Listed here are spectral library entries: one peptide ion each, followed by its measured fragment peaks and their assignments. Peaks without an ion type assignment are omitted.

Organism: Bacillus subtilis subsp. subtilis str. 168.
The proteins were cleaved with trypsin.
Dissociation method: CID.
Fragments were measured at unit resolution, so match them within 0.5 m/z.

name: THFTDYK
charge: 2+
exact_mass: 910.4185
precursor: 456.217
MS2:
(602.32, 999) b5
(310.18, 815) y2
(673.40, 338) y5
(603.31, 223) b5+i
(239.11, 181) b2
(674.38, 106) y5+i
(447.47, 88) parent-H2O²⁺
(405.92, 82) y6²⁺
(292.26, 75) y2-H2O
(584.35, 68) b5-H2O
(386.24, 63) b3
(526.30, 28) y4
(222.09, 26) b2-NH3
(147.15, 19) y1
(585.39, 12) b5-H2O+i
(527.37, 10) y4+i
END
Match probability: 0.99

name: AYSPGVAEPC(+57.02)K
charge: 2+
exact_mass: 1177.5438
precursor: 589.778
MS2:
(472.88, 999) y9²⁺
(580.67, 874) parent-H2O²⁺
(857.52, 810) y8
(429.35, 749) y8²⁺
(944.57, 328) y9
(404.28, 241) y3
(604.36, 235) y5
(322.10, 212) b3
(533.09, 197) y4
(775.38, 183) b8
(575.32, 156) b6
(235.09, 151) b2
(858.60, 151) y8+i
(207.11, 105) a2
(760.51, 93) y7
(646.51, 89) b7
(554.28, 87) y10²⁺
(703.47, 70) y6
(945.52, 46) y9+i
(476.41, 45) b5
(757.44, 42) b8-H2O
END
Match probability: 0.99

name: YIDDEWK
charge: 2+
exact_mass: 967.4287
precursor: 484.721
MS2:
(692.38, 999) y5
(249.14, 392) a2
(277.10, 139) b2
(693.42, 80) y5+i
(805.43, 73) y6
(333.17, 65) y2
(392.19, 46) b3
(577.27, 44) y4
(147.00, 29) y1
(636.38, 25) b5
END
Match probability: 0.99

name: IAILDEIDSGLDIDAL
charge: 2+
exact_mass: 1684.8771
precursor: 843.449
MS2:
(1140.68, 999) b11
(768.59, 934) b7
(1368.82, 868) b13
(918.49, 678) y9
(883.45, 479) b8
(1483.79, 361) b14
(655.48, 341) b6
(1141.74, 323) b11+i
(1255.73, 319) b12
(716.39, 293) y7
(900.52, 269) y9-H2O
(884.63, 253) b8+i
(803.43, 249) y8
(1369.88, 238) b13+i
(970.68, 220) b9
(834.48, 209) parent-H2O²⁺
(1031.66, 186) y10
END
Match probability: 0.99

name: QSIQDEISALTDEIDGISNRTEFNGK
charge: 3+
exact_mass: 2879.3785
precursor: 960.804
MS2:
(1034.30, 999) y19²⁺
(1155.25, 488) y21²⁺
(1090.85, 442) y20²⁺
(990.96, 199) y18²⁺
(1212.59, 193) y22²⁺
(898.60, 146) y16²⁺
(555.35, 111) b5-NH3
(790.57, 105) y14²⁺
(1222.79, 98) y11
(611.85, 89) y11²⁺
(1276.71, 84) y23²⁺
(554.30, 79) b5-H2O
(796.30, 78) b7-H2O
(1333.12, 67) y24²⁺
(669.44, 66) y12²⁺
(725.78, 50) y13²⁺
END
Match probability: 0.99